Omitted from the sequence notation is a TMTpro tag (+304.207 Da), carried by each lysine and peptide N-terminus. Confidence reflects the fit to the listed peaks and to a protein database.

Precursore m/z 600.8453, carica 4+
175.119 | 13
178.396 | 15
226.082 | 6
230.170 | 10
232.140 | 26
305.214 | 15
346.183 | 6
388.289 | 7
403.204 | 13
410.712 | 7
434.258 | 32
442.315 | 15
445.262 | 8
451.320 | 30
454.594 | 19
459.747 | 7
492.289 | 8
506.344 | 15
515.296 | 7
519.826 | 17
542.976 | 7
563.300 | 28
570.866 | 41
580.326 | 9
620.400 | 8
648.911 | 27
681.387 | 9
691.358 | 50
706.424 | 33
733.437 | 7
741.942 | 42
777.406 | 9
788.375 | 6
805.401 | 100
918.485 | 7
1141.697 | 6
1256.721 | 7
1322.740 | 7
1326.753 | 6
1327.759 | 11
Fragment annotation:
451.32 → y1
442.32 → y2++
506.34 → y3++
570.87 → y4++
620.40 → y5++
648.91 → y6++
706.42 → y7++
741.94 → y8++
434.26 → b1
563.30 → b2
691.36 → b3
805.40 → b4
918.49 → b5
788.38 → b4-NH3
777.41 → a4
305.21 → whole tag
Proposed sequence: EEQNIADGVEQKK
Certainty: 99%
Modifications: only the fixed ones
Elemental formula: C85[13C]21H177N21[15N]6O34
Calculated monoisotopic mass: 2399.3478 Da
Precursor error: +1.8 ppm
Share of listed intensity explained: 66%
Cleavages seen: 12 of 12
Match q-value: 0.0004
Source protein: Protein ZEO1 (ZEO1, Q08245)
Location: 58-70
Protein's organism: Saccharomyces cerevisiae

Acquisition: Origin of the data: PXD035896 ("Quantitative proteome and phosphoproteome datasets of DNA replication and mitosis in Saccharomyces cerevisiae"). Sampled organism(s): Saccharomyces cerevisiae. Sample details: strain: W303; material: cells; genotype: wild type; medium: YEPD (yeast extract, peptone, glucose); method: TMT isobaric labelling. Cleavage enzyme: trypsin. Fragmentation was carried out by HCD.